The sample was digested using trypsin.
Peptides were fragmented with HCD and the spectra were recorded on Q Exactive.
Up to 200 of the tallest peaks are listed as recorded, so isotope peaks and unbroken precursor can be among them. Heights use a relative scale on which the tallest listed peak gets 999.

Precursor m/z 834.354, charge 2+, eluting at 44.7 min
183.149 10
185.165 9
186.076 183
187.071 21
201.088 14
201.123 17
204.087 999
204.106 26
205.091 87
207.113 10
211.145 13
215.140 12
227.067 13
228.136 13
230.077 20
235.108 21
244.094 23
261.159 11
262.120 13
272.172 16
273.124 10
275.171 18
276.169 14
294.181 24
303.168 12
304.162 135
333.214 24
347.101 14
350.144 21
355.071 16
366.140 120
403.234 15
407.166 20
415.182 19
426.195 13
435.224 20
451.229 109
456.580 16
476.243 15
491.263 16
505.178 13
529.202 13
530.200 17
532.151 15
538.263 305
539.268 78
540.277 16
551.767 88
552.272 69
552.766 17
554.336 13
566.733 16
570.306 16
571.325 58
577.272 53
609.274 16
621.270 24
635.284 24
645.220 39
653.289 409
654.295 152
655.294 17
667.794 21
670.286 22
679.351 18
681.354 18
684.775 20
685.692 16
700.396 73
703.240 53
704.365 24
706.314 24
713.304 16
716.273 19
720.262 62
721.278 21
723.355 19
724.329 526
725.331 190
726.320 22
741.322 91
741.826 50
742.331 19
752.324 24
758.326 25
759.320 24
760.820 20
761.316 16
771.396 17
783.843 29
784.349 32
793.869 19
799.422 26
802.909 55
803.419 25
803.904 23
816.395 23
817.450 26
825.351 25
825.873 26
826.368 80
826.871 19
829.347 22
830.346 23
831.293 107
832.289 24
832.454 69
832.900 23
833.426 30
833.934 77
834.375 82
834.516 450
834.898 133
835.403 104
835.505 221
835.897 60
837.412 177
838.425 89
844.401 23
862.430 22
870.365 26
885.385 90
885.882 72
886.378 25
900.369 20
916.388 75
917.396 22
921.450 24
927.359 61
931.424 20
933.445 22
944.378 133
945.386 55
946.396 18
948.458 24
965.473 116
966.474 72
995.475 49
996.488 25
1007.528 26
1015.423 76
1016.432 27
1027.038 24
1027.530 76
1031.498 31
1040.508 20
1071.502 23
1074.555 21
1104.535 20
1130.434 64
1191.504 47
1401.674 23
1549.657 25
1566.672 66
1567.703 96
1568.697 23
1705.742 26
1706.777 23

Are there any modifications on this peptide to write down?
Yes, record trioxidation on C5.

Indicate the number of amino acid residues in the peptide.
Number of residues: 14.

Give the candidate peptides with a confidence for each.
GELDC(+47.98)HQLADSFRE
ID confidence: 90%
Close rivals: none

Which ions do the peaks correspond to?
187.07 = b2, 207.11 = internal SF-CO, 235.11 = internal SF, 304.16 = y2, 415.18 = b4, 451.23 = y3, 530.20 = internal C(+47.98)HQL, 538.26 = y4, 539.27 = y4 isotope, 551.77 = y9++, 552.27 = y9++ isotope, 635.28 = y5-H2O, 653.29 = y5, 654.30 = y5 isotope, 655.29 = y5 2nd isotope, 684.78 = y11++, 703.24 = b6, 706.31 = y6-H2O, 724.33 = y6, 725.33 = y6 isotope, 741.32 = y12++, 741.83 = y12++ isotope, 742.33 = y12++ 2nd isotope, 752.32 = b13-NH3++, 760.82 = b13++, 761.32 = b13++ isotope, 825.35 = p-H2O++, 831.29 = b7, 837.41 = y7, 916.39 = a8, 917.40 = a8 isotope, 927.36 = b8-NH3, 944.38 = b8, 945.39 = b8 isotope, 946.40 = b8 2nd isotope, 965.47 = y8, 966.47 = y8 isotope, 1015.42 = b9, 1016.43 = b9 isotope, 1130.43 = b10

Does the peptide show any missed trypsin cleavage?
1, located after R13.

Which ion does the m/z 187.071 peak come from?
m/z 187.071 is b2: the first 2 residues (GE), charge 1+.